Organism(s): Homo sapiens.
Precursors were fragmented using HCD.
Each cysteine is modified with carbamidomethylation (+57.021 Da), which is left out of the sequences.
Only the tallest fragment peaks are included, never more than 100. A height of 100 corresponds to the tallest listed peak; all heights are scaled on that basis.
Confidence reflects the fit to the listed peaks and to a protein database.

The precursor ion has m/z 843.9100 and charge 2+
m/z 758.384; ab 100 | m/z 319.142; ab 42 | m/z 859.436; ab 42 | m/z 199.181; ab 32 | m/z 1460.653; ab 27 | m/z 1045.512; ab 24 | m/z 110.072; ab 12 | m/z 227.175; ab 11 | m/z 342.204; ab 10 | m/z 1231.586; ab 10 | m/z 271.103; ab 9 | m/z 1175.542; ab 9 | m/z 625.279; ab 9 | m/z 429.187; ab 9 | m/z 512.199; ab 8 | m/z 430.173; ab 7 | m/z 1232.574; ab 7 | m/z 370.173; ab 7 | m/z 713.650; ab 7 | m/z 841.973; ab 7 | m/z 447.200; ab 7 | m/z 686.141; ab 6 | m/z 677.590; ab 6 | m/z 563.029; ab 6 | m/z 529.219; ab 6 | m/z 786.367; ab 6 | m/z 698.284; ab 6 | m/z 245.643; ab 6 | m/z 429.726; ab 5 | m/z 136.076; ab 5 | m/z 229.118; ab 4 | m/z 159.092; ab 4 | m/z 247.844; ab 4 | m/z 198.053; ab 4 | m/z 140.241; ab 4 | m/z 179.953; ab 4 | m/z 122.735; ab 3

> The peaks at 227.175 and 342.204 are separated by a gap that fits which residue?
The match is aspartate (D): gap 115.029, residue mass 115.027.

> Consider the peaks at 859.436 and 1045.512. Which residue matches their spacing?
Gap 186.076: tryptophan (W), residue mass 186.079.

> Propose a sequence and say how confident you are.
* ILDNGEWTPTLQHY, probability 0.99

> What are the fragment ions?
110.072 [immonium H], 136.076 [immonium Y], 159.092 [immonium W], 199.181 [a2], 227.175 [b2], 229.118 [int LD], 319.142 [y2], 342.204 [b3], 430.173 [y3-NH3], 447.200 [y3], 625.279 [b6-NH3], 758.384 [y6], 859.436 [y7], 1045.512 [y8], 1231.586 [y10], 1460.653 [y12]

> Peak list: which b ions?
b2 and b3.

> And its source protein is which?
G2/mitotic-specific cyclin-B1 (CCNB1, P14635), residues 355 to 368.

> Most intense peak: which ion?
m/z 758.384 is labelled y6, which refers to the last 6 residues (PTLQHY), charge 1+.

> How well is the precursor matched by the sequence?
From the calculated m/z, 843.9097, an error of +0.3 ppm follows.